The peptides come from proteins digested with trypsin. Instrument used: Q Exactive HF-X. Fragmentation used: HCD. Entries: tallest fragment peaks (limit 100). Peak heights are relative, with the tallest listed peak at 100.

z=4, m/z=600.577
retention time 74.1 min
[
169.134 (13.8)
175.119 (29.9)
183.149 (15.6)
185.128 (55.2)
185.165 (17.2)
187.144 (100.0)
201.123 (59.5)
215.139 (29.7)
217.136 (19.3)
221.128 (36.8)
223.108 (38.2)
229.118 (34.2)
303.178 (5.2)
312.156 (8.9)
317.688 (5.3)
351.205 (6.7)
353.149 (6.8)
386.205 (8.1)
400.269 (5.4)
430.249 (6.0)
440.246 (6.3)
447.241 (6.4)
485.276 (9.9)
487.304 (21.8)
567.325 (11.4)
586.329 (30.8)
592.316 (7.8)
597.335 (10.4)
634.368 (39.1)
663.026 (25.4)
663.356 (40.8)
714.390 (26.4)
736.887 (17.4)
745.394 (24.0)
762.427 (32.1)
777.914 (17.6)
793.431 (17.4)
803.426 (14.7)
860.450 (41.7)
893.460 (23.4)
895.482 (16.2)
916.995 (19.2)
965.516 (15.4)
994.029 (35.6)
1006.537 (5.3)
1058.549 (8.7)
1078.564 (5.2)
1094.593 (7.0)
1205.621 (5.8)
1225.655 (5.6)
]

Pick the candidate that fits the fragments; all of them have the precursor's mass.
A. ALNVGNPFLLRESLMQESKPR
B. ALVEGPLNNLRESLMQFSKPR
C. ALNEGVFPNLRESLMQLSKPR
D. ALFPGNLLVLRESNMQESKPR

B.

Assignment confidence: confident, 99%
Interpreted peaks: y1 at 175.119, b2 at 185.128, int SL at 201.123, int VE at 229.118, y5++ at 317.688, y3 at 400.269, y7++ at 447.241, y4 at 487.304, b6 at 567.325, y5 at 634.368, y17+++ at 663.026, y17+++ M+1 at 663.356, y6-NH3 at 745.394, y6 at 762.427, y13++ at 803.426, y14++ at 860.450, y7 at 893.460, y15++ at 916.995, y16++ at 965.516, y17++ at 994.029, y8 at 1006.537, y18++ at 1058.549, y10-NH3 at 1205.621